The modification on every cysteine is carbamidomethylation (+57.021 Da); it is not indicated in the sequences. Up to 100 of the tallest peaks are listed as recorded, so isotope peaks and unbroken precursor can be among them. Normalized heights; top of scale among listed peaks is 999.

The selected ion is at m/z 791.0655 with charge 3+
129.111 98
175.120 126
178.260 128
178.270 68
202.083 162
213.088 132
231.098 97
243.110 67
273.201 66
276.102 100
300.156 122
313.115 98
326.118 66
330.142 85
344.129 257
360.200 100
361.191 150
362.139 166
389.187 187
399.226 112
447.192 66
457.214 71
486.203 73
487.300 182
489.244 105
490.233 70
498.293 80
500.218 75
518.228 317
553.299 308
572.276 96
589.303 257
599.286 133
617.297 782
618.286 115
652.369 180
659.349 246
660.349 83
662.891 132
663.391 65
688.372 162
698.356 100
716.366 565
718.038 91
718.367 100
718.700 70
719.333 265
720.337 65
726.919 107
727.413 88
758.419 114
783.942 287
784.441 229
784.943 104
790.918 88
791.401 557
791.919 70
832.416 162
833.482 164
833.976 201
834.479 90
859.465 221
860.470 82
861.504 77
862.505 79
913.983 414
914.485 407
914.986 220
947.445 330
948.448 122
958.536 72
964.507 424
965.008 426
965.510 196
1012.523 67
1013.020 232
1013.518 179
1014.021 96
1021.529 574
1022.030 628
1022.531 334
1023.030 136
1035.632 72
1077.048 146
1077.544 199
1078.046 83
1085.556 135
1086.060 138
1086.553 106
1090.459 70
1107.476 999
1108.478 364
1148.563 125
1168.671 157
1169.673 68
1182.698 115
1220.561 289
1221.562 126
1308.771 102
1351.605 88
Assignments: y(1) +R = 175.120, y(4) +VVN = 487.300, y(6) +GD = 659.349, y(7) +V = 758.419, y(8) +T = 859.465, y(9) +V = 958.536, y(11) +PL = 1168.671, y(12)²⁺ +R = 662.891, y(13)²⁺ +Q = 726.919, y(15)²⁺ +VN(deam) = 833.976, y(16)²⁺ +C = 913.983, y(17)²⁺ +T = 964.507, y(18)²⁺ +N = 1021.529, y(19)²⁺ +Q = 1085.556, b(2) +SN = 202.083, b(3) +Q = 330.142, y(18)-H2O²⁺ = 1012.523, y(18)-NH3²⁺ = 1013.020, y(19)-NH3²⁺ = 1077.048, b(3)-NH3 = 313.115, y(6) iso1 = 660.349, y(12)²⁺ iso1 = 663.391, y(15)²⁺ iso1 = 834.479, y(8) iso1 = 860.470, y(16)²⁺ iso1 = 914.485, y(16)²⁺ iso2 = 914.986, y(17)²⁺ iso1 = 965.008, y(17)²⁺ iso2 = 965.510, y(18)-NH3²⁺ iso1 = 1013.518, y(18)-NH3²⁺ iso2 = 1014.021, y(18)²⁺ iso1 = 1022.030, y(18)²⁺ iso2 = 1022.531, y(18)²⁺ iso3 = 1023.030, y(19)-NH3²⁺ iso1 = 1077.544, y(19)-NH3²⁺ iso2 = 1078.046, y(19)²⁺ iso1 = 1086.060, y(19)²⁺ iso2 = 1086.553, y(11) iso1 = 1169.673
ID: SNQNTCVN(deam)QRPLVTVGDVVNR
Certainty: 55%
Runners-up: SNQN(deam)TCVNQRPLVTVGDVVNR, 10%; SNQNTCVNQ(deam)RPLVTVGDVVNR, 5%; other, 30%
Neutral mass: 2370.175 Da

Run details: Taxon: Rhizobium etli CFN 42. Experimental condition: strain: CFN42; material: free-living cells; setting: free-living culture; time: 6 h growth; medium: minimal medium with ammonium chloride and succinate. Proteins were proteolysed with trypsin. Acquisition details: instrument LTQ, fragmentation HCD.